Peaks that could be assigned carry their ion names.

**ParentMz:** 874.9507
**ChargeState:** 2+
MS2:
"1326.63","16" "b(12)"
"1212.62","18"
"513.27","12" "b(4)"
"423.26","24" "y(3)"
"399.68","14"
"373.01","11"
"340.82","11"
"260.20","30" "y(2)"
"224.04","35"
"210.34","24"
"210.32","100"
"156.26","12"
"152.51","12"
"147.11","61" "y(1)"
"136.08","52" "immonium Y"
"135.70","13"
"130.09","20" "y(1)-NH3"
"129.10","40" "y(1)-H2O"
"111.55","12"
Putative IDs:
1. RNIEGGEQSQLNYLK: 0.90
PTMs: none
Chemical formula: C74H121N23O26
Explained intensity: 49%
Protein match: Glutamate--tRNA ligase (gltX, P22250)
Protein's organism: Bacillus subtilis

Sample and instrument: Derived from Bacillus subtilis subsp. subtilis str. 168. The sample: strain: 168. Proteolysis: trypsin. Note that the instrument was Q Exactive.